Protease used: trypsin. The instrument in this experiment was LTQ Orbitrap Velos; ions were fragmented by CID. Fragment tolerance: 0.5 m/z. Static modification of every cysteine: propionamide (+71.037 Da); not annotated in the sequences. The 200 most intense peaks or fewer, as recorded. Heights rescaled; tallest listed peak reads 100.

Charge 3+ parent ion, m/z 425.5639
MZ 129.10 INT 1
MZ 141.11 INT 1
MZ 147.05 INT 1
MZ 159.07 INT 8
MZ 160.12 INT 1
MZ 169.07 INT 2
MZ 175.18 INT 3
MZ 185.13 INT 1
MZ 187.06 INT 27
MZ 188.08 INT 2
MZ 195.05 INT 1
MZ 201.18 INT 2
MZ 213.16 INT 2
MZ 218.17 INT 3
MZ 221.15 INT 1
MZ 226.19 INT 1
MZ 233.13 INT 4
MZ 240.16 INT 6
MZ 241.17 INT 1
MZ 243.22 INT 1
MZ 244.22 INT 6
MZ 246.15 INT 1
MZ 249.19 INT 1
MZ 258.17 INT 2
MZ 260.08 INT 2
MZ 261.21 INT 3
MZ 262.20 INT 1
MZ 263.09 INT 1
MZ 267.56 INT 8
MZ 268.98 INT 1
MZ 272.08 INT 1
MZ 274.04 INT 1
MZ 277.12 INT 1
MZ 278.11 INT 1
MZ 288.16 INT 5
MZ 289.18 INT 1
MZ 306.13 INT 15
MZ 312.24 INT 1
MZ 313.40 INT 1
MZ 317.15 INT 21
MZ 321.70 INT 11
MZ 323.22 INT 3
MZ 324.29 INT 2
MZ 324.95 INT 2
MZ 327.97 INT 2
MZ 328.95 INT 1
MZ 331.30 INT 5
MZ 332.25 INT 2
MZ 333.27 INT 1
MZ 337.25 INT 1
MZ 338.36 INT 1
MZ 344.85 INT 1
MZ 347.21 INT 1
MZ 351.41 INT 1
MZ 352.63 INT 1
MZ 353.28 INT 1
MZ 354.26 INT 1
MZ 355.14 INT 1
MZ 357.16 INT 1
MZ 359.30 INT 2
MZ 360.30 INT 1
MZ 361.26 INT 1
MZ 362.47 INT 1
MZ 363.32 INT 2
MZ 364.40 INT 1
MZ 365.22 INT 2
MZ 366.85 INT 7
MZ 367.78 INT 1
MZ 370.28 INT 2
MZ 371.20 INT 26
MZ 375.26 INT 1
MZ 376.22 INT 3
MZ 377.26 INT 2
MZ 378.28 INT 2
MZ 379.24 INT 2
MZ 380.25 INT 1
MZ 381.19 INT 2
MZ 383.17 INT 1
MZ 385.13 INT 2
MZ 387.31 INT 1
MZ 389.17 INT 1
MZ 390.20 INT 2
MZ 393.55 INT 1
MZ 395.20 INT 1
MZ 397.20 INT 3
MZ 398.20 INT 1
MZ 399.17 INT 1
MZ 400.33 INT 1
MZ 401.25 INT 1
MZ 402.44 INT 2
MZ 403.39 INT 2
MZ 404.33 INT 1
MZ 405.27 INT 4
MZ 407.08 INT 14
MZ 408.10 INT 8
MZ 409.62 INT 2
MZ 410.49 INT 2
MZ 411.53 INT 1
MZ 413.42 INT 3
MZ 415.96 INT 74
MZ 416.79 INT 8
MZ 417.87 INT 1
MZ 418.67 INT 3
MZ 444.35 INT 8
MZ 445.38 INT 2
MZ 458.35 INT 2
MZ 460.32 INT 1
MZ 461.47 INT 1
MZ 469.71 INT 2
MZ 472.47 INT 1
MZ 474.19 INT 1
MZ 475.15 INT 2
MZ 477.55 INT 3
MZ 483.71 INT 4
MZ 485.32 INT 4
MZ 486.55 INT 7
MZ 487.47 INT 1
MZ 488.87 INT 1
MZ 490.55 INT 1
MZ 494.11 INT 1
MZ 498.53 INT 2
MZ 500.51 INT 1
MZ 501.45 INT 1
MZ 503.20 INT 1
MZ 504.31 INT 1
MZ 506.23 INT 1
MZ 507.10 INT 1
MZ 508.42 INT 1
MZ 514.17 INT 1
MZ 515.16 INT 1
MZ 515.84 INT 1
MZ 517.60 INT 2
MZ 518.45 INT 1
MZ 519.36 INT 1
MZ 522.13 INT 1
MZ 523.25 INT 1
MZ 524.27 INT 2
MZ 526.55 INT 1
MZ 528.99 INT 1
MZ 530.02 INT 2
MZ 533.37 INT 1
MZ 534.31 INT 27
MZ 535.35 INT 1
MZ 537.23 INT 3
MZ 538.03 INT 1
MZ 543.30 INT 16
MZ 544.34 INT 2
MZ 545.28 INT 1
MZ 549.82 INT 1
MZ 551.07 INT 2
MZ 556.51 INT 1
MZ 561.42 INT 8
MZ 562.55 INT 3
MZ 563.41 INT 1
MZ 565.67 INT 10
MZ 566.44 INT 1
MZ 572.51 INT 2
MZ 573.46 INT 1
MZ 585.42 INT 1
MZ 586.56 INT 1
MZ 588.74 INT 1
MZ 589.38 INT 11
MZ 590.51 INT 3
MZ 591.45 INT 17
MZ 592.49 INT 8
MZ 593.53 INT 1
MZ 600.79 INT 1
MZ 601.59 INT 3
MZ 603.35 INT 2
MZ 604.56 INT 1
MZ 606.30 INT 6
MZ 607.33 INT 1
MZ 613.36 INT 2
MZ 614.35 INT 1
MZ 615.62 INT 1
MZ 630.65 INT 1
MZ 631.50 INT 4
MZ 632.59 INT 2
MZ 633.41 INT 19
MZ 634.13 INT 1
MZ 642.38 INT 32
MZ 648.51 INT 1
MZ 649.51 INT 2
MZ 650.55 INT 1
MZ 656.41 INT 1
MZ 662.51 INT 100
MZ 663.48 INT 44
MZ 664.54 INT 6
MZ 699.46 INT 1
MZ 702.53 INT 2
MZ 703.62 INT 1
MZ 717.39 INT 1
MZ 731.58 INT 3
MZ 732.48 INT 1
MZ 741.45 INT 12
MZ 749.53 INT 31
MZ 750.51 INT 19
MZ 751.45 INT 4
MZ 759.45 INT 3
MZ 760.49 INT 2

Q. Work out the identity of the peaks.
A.
| m/z | ion |
|---|---|
| 175.18 | y1 +R |
| 306.13 | y2 +M |
| 534.31 | y4 +LD |
| 633.41 | y5 +V |
| 317.15 | y5^2+ |
| 366.85 | y6^2+ +V |
| 415.96 | y7^2+ +V |
| 444.35 | b4 |
| 543.30 | b5 +V |
| 642.38 | b6 +V |
| 321.70 | b6^2+ |
| 741.45 | b7 +V |
| 371.20 | b7^2+ |
| 485.32 | b9^2+ +LD |
| 288.16 | y2-H2O |
| 445.38 | b4 isotope |
| 535.35 | y4 isotope |
| 544.34 | b5 isotope |

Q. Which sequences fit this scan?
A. KAEDVVVLDMR
Confidence: 98%
Alternatives: none found

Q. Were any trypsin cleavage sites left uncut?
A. 1: after K1.

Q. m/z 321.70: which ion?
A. m/z 321.70 is assigned as b6^2+, that is, the first 6 residues (KAEDVV), charge 2+.

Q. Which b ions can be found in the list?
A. b4, b5, b6, b7 and b9.

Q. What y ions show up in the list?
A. y1, y2, y4, y5, y6 and y7.